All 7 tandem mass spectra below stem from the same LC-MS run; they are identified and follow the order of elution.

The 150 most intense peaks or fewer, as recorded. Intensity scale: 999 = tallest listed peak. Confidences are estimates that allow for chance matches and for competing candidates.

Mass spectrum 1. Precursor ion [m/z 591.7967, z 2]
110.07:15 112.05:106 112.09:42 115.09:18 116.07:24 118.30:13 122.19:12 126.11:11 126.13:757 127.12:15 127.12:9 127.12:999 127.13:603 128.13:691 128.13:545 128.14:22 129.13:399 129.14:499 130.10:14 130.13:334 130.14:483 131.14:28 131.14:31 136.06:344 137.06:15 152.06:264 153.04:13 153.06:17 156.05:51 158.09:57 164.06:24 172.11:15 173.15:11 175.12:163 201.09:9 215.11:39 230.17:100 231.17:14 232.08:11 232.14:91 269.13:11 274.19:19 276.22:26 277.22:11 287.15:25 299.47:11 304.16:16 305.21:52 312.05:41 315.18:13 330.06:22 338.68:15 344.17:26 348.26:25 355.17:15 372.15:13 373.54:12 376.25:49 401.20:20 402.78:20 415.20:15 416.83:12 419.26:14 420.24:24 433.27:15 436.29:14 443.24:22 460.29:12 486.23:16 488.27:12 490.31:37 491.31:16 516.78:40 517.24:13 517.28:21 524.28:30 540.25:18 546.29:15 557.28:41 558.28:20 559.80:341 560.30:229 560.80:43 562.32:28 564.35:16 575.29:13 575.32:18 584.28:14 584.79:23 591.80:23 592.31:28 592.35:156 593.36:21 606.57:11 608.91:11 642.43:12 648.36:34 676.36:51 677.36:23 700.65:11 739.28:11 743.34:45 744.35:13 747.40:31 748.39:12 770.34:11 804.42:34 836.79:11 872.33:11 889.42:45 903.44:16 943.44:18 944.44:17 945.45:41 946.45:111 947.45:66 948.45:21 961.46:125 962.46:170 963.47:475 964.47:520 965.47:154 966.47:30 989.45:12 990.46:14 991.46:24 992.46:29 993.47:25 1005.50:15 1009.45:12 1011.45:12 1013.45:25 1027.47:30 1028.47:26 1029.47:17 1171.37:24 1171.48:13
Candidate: [TMTpro]-AGENAGM[Oxidation]GR [probable]
Matched peaks: {"175.12": "y1", "232.14": "y2", "376.25": "b1", "433.27": "b2", "562.32": "b3", "676.36": "b4", "747.40": "b5", "804.42": "b6", "158.09": "y1-NH3", "215.11": "y2-NH3", "315.18": "y3-CH4SO", "443.24": "y5-CH4SO", "557.28": "y6-CH4SO", "743.34": "y8-CH4SO", "990.46": "b8-H2O", "348.26": "a1", "648.36": "a4", "559.80": "p-CH4SO++", "591.80": "p++", "112.09": "imm(R-NH3)", "305.21": "intact tag", "126.13": "reporter ion", "127.12": "reporter ion", "127.12": "reporter ion", "127.12": "reporter ion", "127.13": "reporter ion", "128.13": "reporter ion", "128.13": "reporter ion", "128.14": "reporter ion", "129.13": "reporter ion", "129.14": "reporter ion", "130.13": "reporter ion", "130.14": "reporter ion", "131.14": "reporter ion", "131.14": "reporter ion", "558.28": "y6-CH4SO isotope", "560.30": "p-CH4SO++ isotope", "560.80": "p-CH4SO++ 2nd isotope", "677.36": "b4 isotope", "744.35": "y8-CH4SO isotope", "748.39": "b5 isotope"}

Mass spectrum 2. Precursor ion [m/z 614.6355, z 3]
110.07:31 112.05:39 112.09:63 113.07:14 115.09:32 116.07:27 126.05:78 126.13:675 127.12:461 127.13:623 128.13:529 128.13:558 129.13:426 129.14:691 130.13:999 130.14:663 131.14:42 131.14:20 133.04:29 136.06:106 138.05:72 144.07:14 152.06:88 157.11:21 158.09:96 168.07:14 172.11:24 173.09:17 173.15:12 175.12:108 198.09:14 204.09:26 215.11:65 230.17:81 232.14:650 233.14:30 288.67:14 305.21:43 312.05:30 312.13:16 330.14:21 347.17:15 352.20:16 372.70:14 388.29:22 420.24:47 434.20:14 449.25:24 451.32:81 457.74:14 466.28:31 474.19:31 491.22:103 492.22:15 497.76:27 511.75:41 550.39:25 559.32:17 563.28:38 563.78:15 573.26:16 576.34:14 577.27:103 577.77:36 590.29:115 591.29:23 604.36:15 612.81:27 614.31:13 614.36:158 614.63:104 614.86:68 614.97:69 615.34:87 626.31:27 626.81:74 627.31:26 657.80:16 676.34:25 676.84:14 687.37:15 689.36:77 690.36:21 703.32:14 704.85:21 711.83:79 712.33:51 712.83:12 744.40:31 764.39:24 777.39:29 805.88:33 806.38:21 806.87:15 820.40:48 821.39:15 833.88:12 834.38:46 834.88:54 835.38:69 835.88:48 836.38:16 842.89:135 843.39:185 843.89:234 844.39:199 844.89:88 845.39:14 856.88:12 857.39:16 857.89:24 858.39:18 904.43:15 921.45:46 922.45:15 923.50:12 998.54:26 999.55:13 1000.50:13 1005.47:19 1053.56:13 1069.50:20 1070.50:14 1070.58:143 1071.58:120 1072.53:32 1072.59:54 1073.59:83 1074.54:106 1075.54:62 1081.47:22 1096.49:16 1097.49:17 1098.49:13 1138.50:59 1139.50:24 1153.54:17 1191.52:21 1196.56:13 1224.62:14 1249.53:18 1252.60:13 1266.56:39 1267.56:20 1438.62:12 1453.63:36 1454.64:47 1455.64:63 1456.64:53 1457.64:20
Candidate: [TMTpro]-DRQGC[Carbamidomethyl]TMVVGSDGR [secure]
Matched peaks: {"175.12": "y1", "232.14": "y2", "347.17": "y3", "434.20": "y4", "491.22": "y5", "590.29": "y6", "689.36": "y7", "820.40": "y8", "1081.47": "y10", "1138.50": "y11", "1266.56": "y12", "711.83": "y13++", "420.24": "b1", "576.34": "b2", "288.67": "b2++", "921.45": "b5", "511.75": "b6++", "1153.54": "b7", "577.27": "b7++", "1252.60": "b8", "626.81": "b8++", "676.34": "b9++", "704.85": "b10++", "805.88": "b12++", "157.11": "y1-H2O", "158.09": "y1-NH3", "215.11": "y2-NH3", "330.14": "y3-NH3", "474.19": "y5-NH3", "573.26": "y6-NH3", "1249.53": "y12-NH3", "703.32": "y13-NH3++", "559.32": "b2-NH3", "687.37": "b3-NH3", "744.40": "b4-NH3", "372.70": "b4-NH3++", "904.43": "b5-NH3", "1005.47": "b6-NH3", "1224.62": "a8", "614.63": "p+++", "112.09": "imm(R-NH3)", "133.04": "imm(C(cam))", "305.21": "intact tag", "126.13": "reporter ion", "127.12": "reporter ion", "127.13": "reporter ion", "128.13": "reporter ion", "128.13": "reporter ion", "129.13": "reporter ion", "129.14": "reporter ion", "130.13": "reporter ion", "130.14": "reporter ion", "131.14": "reporter ion", "131.14": "reporter ion", "233.14": "y2 isotope", "492.22": "y5 isotope", "577.77": "b7++ isotope", "591.29": "y6 isotope", "614.97": "p+++ isotope", "627.31": "b8++ isotope", "676.84": "b9++ isotope", "690.36": "y7 isotope", "712.33": "y13++ isotope", "712.83": "y13++ 2nd isotope", "806.38": "b12++ isotope", "922.45": "b5 isotope", "1139.50": "y11 isotope", "1267.56": "y12 isotope"}
Further peaks fit a co-eluting peptide: [TMTpro]-AVEC[Carbamidomethyl]PPPR/2 at m/z 615.33, with y4 466.28, b3 604.36, y5 626.31, b4 764.39

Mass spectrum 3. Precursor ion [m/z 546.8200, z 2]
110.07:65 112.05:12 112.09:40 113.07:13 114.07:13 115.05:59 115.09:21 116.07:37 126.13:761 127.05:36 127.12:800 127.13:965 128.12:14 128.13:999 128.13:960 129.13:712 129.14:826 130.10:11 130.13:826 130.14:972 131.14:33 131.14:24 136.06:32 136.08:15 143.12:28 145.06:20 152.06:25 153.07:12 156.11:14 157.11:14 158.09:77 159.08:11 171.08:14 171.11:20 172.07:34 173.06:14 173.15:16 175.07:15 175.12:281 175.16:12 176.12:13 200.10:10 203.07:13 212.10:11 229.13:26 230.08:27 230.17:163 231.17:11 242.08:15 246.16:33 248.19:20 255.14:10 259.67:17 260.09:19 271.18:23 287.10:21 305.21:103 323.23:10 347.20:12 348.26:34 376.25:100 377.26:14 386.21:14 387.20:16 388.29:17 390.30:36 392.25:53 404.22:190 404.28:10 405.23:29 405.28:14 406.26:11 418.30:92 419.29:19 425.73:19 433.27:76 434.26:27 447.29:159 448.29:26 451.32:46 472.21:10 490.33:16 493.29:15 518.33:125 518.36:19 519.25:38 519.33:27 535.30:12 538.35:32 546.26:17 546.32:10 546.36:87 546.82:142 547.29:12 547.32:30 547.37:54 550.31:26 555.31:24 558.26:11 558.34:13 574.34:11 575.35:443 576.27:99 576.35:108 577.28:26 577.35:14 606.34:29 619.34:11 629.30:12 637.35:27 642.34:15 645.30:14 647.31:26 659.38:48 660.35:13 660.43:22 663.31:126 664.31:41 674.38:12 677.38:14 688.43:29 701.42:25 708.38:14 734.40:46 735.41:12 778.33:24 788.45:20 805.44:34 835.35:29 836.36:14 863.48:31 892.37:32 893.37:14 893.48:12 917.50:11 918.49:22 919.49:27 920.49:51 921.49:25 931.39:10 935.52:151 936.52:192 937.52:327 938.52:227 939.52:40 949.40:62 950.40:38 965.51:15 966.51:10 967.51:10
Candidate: [TMTpro]-ETAAGALR [probable]
Matched peaks: {"175.12": "y1", "558.34": "y6", "659.38": "y7", "434.26": "b1", "535.30": "b2", "606.34": "b3", "677.38": "b4", "734.40": "b5", "805.44": "b6", "157.11": "y1-H2O", "158.09": "y1-NH3", "271.18": "y2-NH3", "406.26": "a1", "546.82": "p++", "112.09": "imm(R-NH3)", "305.21": "intact tag", "126.13": "reporter ion", "127.12": "reporter ion", "127.13": "reporter ion", "128.13": "reporter ion", "128.13": "reporter ion", "129.13": "reporter ion", "129.14": "reporter ion", "130.13": "reporter ion", "130.14": "reporter ion", "131.14": "reporter ion", "131.14": "reporter ion", "176.12": "y1 isotope", "547.32": "p++ isotope", "735.41": "b5 isotope"}

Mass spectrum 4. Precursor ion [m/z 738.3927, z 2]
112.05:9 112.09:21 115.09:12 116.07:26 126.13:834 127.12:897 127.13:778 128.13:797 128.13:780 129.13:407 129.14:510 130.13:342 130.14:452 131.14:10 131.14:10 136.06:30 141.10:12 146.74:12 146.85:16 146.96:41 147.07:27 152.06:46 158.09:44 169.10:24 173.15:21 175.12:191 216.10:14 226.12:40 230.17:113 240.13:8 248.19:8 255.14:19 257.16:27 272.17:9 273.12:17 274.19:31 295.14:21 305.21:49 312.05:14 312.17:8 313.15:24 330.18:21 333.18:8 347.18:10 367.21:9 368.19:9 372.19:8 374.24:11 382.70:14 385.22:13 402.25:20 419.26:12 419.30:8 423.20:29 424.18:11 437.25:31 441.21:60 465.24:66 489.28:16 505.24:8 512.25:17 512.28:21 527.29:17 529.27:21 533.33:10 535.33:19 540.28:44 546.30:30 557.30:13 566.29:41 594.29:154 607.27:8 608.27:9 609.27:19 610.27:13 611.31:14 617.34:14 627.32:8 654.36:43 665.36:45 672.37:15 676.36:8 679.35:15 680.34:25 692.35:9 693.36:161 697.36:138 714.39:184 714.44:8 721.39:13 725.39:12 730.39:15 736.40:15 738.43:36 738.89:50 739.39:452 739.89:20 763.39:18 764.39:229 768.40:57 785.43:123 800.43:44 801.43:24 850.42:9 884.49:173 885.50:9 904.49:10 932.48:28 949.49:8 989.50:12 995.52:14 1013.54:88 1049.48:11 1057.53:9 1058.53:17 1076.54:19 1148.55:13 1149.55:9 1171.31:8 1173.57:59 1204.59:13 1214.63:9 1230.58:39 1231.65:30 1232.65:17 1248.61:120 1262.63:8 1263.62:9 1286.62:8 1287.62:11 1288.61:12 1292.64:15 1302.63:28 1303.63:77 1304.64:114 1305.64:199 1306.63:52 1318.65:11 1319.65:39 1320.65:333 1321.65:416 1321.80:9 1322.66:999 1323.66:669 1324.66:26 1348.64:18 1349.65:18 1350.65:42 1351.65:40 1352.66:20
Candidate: [TMTpro]-NAADSSVPSAPR [probable]
Matched peaks: {"175.12": "y1", "272.17": "y2", "527.29": "y5", "800.43": "y8", "1057.53": "y11", "529.27": "y11++", "419.26": "b1", "676.36": "b4", "763.39": "b5", "850.42": "b6", "949.49": "b7", "158.09": "y1-NH3", "255.14": "y2-NH3", "112.09": "imm(R-NH3)", "305.21": "intact tag", "126.13": "reporter ion", "127.12": "reporter ion", "127.13": "reporter ion", "128.13": "reporter ion", "128.13": "reporter ion", "129.13": "reporter ion", "129.14": "reporter ion", "130.13": "reporter ion", "130.14": "reporter ion", "131.14": "reporter ion", "131.14": "reporter ion", "801.43": "y8 isotope"}
Further peaks fit a co-eluting peptide: [TMTpro]-C[Carbamidomethyl]EVAPAGSQVR/2 at m/z 739.39, with y2 274.19, y3 402.25, y4 489.28, y5 546.30, b2 594.29, y6 617.34, b3 693.36, y7 714.39, b4 764.39, y8 785.43, y9 884.49, b6 932.48, b7 989.50, y10 1013.54, b8 1076.54, b9 1204.59

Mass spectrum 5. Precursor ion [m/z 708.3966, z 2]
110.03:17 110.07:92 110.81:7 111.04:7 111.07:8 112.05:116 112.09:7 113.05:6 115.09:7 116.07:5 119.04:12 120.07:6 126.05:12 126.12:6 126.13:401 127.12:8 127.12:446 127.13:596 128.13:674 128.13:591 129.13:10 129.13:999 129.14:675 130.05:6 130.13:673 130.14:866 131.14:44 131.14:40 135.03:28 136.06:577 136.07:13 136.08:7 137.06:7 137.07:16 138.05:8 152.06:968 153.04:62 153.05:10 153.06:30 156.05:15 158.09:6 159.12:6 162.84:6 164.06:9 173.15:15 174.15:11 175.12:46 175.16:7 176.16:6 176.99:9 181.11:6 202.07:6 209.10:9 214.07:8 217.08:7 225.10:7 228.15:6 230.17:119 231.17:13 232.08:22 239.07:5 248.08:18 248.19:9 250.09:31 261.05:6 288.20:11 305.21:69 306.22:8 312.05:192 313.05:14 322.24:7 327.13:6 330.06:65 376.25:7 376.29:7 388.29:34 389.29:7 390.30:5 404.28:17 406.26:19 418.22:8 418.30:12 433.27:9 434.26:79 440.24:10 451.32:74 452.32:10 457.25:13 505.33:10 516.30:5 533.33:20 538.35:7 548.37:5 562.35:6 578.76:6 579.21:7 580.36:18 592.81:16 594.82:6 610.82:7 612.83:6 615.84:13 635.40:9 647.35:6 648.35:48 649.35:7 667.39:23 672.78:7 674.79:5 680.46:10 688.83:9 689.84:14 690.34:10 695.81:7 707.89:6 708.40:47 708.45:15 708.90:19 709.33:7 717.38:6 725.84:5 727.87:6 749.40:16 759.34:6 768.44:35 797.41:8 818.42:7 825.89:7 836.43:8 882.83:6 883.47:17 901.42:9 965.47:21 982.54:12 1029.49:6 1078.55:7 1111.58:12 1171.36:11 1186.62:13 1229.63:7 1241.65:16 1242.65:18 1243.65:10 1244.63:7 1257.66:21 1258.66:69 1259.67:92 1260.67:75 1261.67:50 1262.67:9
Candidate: [TMTpro]-EVDTSEK[TMTpro] [probable]
Matched peaks: {"451.32": "y1", "580.36": "y2", "667.39": "y3", "768.44": "y4", "883.47": "y5", "982.54": "y6", "434.26": "b1", "533.33": "b2", "648.35": "b3", "749.40": "b4", "836.43": "b5", "965.47": "b6", "562.35": "y2-H2O", "818.42": "b5-H2O", "406.26": "a1", "505.33": "a2", "708.40": "p++", "305.21": "intact tag", "126.12": "reporter ion", "126.13": "reporter ion", "127.12": "reporter ion", "127.12": "reporter ion", "127.13": "reporter ion", "128.13": "reporter ion", "128.13": "reporter ion", "129.13": "reporter ion", "129.13": "reporter ion", "129.14": "reporter ion", "130.13": "reporter ion", "130.14": "reporter ion", "131.14": "reporter ion", "131.14": "reporter ion", "306.22": "intact tag isotope", "452.32": "y1 isotope", "649.35": "b3 isotope", "708.90": "p++ isotope"}

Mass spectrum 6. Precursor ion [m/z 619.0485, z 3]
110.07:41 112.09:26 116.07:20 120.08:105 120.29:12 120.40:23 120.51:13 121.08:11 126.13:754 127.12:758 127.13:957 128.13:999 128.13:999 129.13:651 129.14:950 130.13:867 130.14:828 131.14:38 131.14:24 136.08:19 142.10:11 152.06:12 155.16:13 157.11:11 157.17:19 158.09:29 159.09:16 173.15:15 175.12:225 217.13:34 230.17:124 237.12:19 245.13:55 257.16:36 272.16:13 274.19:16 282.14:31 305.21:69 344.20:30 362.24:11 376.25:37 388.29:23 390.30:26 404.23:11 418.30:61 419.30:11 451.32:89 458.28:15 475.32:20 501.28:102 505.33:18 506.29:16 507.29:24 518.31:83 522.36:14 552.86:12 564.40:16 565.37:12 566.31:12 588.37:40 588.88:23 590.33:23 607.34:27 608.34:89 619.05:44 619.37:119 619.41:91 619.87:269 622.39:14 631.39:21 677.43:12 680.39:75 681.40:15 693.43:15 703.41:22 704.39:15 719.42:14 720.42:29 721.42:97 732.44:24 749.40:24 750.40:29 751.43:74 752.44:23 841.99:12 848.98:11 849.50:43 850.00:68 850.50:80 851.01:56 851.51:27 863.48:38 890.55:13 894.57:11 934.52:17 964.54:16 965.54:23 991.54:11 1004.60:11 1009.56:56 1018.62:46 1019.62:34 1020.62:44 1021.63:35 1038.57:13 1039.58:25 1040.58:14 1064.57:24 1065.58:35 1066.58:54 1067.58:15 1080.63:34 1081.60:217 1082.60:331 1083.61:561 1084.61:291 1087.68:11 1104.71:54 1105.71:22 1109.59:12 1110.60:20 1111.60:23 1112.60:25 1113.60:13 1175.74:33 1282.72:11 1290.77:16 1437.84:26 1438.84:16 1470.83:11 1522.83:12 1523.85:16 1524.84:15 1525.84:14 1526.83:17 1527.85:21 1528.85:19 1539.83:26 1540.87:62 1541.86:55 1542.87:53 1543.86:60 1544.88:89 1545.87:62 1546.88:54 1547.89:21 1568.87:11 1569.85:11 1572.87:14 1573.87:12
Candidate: [TMTpro]-LFDAPLSISK[TMTpro]R [secure]
Matched peaks: {"175.12": "y1", "894.57": "y5", "1104.71": "y7", "552.86": "y7++", "1175.74": "y8", "588.37": "y8++", "1290.77": "y9", "1437.84": "y10", "719.42": "y10++", "418.30": "b1", "565.37": "b2", "680.39": "b3", "751.43": "b4", "157.11": "y1-H2O", "158.09": "y1-NH3", "677.43": "y3-NH3", "1087.68": "y7-NH3", "390.30": "a1", "619.05": "p+++", "112.09": "imm(R-NH3)", "120.08": "imm(F)", "305.21": "intact tag", "126.13": "reporter ion", "127.12": "reporter ion", "127.13": "reporter ion", "128.13": "reporter ion", "128.13": "reporter ion", "129.13": "reporter ion", "129.14": "reporter ion", "130.13": "reporter ion", "130.14": "reporter ion", "131.14": "reporter ion", "131.14": "reporter ion", "419.30": "b1 isotope", "588.88": "y8++ isotope", "681.40": "b3 isotope", "752.44": "b4 isotope", "1105.71": "y7 isotope", "1438.84": "y10 isotope"}
Further peaks fit a co-eluting peptide: [TMTpro]-GLFEVNPWK[TMTpro]R/3 at m/z 618.70, with b2 475.32, b3 622.39, b5 850.50, y4 890.55, b6 964.54, y5 1004.60

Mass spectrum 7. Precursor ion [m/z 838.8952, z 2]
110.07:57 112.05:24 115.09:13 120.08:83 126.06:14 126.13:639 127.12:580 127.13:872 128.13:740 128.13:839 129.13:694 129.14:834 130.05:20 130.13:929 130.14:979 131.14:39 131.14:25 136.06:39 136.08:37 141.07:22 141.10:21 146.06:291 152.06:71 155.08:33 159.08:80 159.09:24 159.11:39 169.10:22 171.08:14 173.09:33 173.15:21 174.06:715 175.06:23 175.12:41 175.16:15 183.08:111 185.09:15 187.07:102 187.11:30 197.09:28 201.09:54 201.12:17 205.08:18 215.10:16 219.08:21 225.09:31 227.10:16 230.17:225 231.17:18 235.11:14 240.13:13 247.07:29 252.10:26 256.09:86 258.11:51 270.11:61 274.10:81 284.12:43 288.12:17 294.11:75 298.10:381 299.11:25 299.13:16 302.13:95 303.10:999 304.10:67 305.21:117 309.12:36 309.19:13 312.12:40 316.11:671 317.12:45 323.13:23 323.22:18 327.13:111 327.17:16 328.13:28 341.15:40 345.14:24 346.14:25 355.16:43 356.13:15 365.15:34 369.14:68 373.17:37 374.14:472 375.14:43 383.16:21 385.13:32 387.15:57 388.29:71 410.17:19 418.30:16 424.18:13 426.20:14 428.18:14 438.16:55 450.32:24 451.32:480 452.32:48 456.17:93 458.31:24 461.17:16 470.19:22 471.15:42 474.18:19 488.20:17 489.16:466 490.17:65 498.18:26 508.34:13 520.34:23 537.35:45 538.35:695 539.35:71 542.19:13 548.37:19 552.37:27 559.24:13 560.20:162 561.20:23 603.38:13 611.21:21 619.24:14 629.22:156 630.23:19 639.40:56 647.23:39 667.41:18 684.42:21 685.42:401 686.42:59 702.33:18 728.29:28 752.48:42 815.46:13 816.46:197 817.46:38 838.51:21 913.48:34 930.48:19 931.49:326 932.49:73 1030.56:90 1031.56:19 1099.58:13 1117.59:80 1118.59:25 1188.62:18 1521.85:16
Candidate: [Acetyl]-MEADASVDMFSK[TMTpro] [secure]
Matched peaks: {"451.32": "y1", "538.35": "y2", "685.42": "y3", "816.46": "y4", "931.49": "y5", "1030.56": "y6", "1117.59": "y7", "1188.62": "y8", "174.06": "b1", "303.10": "b2", "374.14": "b3", "489.16": "b4", "560.20": "b5", "647.23": "b6", "520.34": "y2-H2O", "667.41": "y3-H2O", "913.48": "y5-H2O", "1099.58": "y7-H2O", "356.13": "b3-H2O", "471.15": "b4-H2O", "542.19": "b5-H2O", "629.22": "b6-H2O", "728.29": "b7-H2O", "146.06": "a1", "346.14": "a3", "461.17": "a4", "619.24": "a6", "141.07": "int(AS-H2O)", "159.08": "int(AS)", "159.11": "int(SV-CO)", "169.10": "int(SV-H2O)", "173.09": "int(EA-CO)", "183.08": "int(EA-H2O)", "187.07": "int(AD)", "187.11": "int(SV)", "201.09": "int(EA)", "215.10": "int(VD)", "219.08": "int(DM-CO)", "235.11": "int(FS)", "247.07": "int(DM)", "256.09": "int(DAS-H2O)", "258.11": "int(ADA)", "274.10": "int(DAS)", "284.12": "int(SVD-H2O)", "298.10": "int(EAD-H2O)", "302.13": "int(SVD)", "316.11": "int(EAD)", "345.14": "int(ADAS)", "373.17": "int(DASV)", "387.15": "int(EADA)", "120.08": "imm(F)", "305.21": "intact tag", "126.13": "reporter ion", "127.12": "reporter ion", "127.13": "reporter ion", "128.13": "reporter ion", "128.13": "reporter ion", "129.13": "reporter ion", "129.14": "reporter ion", "130.13": "reporter ion", "130.14": "reporter ion", "131.14": "reporter ion", "131.14": "reporter ion", "175.06": "b1 isotope", "299.11": "int(EAD-H2O) isotope", "304.10": "b2 isotope", "317.12": "int(EAD) isotope", "375.14": "b3 isotope", "452.32": "y1 isotope", "490.17": "b4 isotope", "539.35": "y2 isotope", "561.20": "b5 isotope", "630.23": "b6-H2O isotope", "686.42": "y3 isotope", "817.46": "y4 isotope", "932.49": "y5 isotope", "1031.56": "y6 isotope", "1118.59": "y7 isotope"}

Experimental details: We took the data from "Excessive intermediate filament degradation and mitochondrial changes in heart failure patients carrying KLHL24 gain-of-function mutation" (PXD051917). Source species: Homo sapiens. Cardiomyocytes were lysed in SDS, reduced, alkylated, digested with trypsin, labelled with TMTpro, pooled and split into 20 high-pH fractions. FFPE heart tissue was digested label-free. Both were run on nanoLC C18 with Orbitrap Exploris 480 DDA. The digest was prepared with trypsin. Spectra from Orbitrap Exploris 480, fragmentation method HCD.